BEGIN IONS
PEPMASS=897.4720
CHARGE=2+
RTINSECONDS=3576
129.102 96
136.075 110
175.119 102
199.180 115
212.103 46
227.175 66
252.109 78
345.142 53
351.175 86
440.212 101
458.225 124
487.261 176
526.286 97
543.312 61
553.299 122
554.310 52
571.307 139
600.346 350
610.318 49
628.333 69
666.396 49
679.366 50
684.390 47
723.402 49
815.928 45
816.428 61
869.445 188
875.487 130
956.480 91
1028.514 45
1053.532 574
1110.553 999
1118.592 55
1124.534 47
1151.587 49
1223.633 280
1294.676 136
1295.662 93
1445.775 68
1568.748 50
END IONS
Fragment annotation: 1110.55 is y11 | 1053.53 is y10 | 600.35 is y5 | 1223.63 is y12 | 869.45 is y8 | 487.26 is y4 | 571.31 is b6 | 1294.68 is y13 | 553.30 is b6-H2O | 199.18 is a2 | 175.12 is y1 | 440.21 is DLPN internal | 956.48 is y9 | 227.18 is b2 | 543.31 is a6 | 345.14 is GSEA internal | 723.40 is b8-H2O | 684.39 is b7 | 212.10 is PN internal
Peptide candidates: {"LLGSEALGPSPGDLPNTR": "confident"}
PTMs: none
Chemical formula: C77H128N22O27
Error: -1.4 ppm
Bond coverage: 10 of 17
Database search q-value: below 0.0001
Source protein: Obscurin (Obscn, A2AAJ9)
Protein positions: 7195-7212
Species: Mus musculus
Measured neutral mass: 1792.929 Da

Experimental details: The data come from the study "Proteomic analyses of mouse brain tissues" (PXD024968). The sample was prepared from Mus musculus. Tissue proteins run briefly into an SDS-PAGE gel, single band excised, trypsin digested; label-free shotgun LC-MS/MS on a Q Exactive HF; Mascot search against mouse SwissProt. Proteins were cut into peptides with trypsin. The peptide ions were fragmented by HCD; the mass spectrometer was Q Exactive HF.